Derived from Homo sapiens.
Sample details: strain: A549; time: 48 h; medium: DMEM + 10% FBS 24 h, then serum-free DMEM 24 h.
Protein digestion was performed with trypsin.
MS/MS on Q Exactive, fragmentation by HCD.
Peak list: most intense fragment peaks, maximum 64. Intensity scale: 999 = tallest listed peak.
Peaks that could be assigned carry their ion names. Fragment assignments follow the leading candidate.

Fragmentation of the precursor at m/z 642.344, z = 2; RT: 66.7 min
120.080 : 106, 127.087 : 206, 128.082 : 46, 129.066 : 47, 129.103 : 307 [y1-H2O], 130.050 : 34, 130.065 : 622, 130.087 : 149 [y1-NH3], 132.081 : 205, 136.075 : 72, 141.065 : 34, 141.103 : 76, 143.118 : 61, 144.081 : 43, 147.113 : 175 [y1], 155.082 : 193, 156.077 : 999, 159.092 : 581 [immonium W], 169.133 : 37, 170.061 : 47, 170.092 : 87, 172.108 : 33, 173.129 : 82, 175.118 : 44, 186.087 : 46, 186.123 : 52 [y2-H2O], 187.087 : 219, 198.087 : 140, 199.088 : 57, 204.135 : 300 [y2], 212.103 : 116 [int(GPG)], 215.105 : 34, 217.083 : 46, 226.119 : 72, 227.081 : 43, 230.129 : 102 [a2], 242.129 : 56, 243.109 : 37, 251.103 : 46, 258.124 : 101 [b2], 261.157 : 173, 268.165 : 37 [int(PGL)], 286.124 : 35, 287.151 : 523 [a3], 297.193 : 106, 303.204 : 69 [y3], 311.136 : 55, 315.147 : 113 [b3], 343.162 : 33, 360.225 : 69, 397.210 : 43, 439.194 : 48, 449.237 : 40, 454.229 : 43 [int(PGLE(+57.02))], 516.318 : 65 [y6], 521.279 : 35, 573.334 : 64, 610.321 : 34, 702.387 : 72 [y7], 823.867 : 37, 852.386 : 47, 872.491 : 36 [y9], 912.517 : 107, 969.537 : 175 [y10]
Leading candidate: AWGPGLE(+57.02)GGVVGK
Assignment confidence: 40%
Also possible: (+57.02)-AWGPGLEGGVVGK (15%)
Precursor neutral mass: 1282.673 Da